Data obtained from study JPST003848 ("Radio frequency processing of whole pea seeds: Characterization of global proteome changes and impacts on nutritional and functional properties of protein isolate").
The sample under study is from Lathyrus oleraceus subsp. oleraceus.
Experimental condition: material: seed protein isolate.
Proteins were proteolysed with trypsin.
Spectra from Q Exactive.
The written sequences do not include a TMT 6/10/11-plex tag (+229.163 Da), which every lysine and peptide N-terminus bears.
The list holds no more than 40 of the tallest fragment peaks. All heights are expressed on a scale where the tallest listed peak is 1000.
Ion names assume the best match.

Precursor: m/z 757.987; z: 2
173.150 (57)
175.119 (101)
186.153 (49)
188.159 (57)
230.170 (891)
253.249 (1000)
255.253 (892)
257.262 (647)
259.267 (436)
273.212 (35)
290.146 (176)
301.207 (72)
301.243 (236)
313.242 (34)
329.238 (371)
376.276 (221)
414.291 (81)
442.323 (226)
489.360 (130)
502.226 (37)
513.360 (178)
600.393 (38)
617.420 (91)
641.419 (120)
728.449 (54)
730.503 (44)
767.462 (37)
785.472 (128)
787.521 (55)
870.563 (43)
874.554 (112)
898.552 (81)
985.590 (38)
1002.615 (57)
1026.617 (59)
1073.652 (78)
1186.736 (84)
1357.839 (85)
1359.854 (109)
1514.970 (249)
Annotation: 230.170 = tag ion | 301.243 = a1 | 329.238 = b1 | 376.276 = y1 | 442.323 = b2 | 489.360 = y2 | 513.360 = b3 | 600.393 = y3-NH3 | 617.420 = y3 | 641.419 = b4 | 728.449 = b5 | 730.503 = y4 | 767.462 = b6-H2O | 785.472 = b6 | 787.521 = y5 | 870.563 = a7 | 874.554 = y6 | 898.552 = b7 | 985.590 = y7-NH3 | 1002.615 = y7 | 1026.617 = b8 | 1073.652 = y8 | 1186.736 = y9 | 1514.970 = prec
Interpretation: VLAQSGLQLK, 99%
Matched intensity: 48%
Bonds covered: 9 of 9
From protein: phosphoribosylformylglycinamidine cyclo-ligase (KIW84_071247, A0A9D4VI99)
Measured neutral mass: 1513.959 Da
Residues the ladder does not order: none